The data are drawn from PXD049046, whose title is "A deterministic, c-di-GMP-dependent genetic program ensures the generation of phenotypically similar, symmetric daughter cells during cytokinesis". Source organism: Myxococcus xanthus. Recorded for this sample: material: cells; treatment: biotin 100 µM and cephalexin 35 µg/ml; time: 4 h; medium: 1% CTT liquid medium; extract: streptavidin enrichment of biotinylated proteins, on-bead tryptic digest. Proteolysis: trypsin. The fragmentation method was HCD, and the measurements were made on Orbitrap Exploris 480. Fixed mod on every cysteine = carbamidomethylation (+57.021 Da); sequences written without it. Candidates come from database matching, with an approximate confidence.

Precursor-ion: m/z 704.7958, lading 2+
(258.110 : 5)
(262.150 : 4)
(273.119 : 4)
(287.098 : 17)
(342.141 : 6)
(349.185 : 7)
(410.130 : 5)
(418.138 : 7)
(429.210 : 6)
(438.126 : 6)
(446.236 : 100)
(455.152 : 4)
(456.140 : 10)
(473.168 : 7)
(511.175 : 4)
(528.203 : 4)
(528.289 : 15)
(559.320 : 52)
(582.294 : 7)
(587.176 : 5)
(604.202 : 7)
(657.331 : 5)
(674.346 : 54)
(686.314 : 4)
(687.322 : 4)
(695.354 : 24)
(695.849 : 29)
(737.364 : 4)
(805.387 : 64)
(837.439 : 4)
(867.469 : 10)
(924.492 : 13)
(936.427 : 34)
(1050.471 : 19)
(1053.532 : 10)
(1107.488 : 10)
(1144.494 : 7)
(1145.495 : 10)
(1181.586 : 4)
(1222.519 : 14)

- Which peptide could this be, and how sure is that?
  DAN[+0.9840]GNMMDLPSSR (confident)

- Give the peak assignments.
  262.150,y2
349.185,y3
446.236,y4
559.320,y5
674.346,y6
805.387,y7
936.427,y8
1050.471,y9
1107.488,y10
1222.519,y11
473.168,b5
604.202,b6
429.210,y4-NH3
455.152,b5-H2O
456.140,b5-NH3
587.176,b6-NH3
287.098,internal N[+0.9840]GN
418.138,internal N[+0.9840]GNM

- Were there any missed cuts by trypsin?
  No, none.

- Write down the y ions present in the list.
  y2, y3, y4, y5, y6, y7, y8, y9, y10 and y11.